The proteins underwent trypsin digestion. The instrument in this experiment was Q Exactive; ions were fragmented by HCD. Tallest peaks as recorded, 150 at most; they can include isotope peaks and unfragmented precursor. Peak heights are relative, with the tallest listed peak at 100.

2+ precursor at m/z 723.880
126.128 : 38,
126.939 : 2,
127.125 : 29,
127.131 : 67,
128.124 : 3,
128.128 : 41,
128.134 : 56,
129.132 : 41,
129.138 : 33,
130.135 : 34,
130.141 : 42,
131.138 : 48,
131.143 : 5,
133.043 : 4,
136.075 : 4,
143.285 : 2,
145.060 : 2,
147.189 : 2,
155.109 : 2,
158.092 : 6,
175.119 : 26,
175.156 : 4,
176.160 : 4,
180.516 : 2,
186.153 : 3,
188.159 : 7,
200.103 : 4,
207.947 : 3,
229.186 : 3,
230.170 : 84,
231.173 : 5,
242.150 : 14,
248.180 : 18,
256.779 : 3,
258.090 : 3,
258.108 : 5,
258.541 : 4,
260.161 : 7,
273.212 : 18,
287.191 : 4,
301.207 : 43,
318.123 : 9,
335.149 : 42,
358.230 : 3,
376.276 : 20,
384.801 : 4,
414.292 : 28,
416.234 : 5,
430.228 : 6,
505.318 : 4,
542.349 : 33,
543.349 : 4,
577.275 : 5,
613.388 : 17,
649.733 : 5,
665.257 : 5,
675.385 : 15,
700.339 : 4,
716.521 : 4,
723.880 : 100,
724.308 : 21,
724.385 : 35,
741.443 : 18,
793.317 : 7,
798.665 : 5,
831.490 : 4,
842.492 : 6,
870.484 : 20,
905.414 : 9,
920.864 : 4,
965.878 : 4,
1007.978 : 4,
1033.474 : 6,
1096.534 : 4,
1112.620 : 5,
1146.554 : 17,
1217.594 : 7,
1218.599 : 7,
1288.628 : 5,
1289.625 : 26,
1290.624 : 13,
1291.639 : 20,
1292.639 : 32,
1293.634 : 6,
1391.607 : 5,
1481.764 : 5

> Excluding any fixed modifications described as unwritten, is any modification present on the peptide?
Yes, modified as follows: a TMT 6/10/11-plex tag on the N-terminus and carbamidomethylation on C9.

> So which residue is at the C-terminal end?
Arginine, written R.

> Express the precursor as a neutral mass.
Take the m/z, subtract 1.00728, multiply what remains by 2, and you get 1445.745 Da.

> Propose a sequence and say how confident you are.
* [TMT6plex]-ALQAQEIEC[Carbamidomethyl]R (0.99)

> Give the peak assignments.
p^2 723.880, tag ion 230.170, tag reporter 127.131, tag reporter 128.134, tag reporter 131.138, b1 301.207, tag reporter 130.141, y2 335.149, tag reporter 128.128, tag reporter 129.132, tag reporter 126.128, p^2 iso1 724.385, tag reporter 130.135, tag reporter 129.138, b3 542.349, tag reporter 127.125, b2 414.292, y1 175.119, b6 870.484, b5 741.443, a1 273.212, y9 1146.554, b4 613.388, LQ internal 242.150, y7 905.414, y2-NH3 318.123, a6 842.492, y8 1033.474, y1-NH3 158.092, b8 1112.620, QE internal 258.108, y4 577.275, tag reporter 131.143, tag ion iso1 231.173, b3 iso1 543.349, QA internal 200.103, immonium C(cam) 133.043, tag reporter 128.124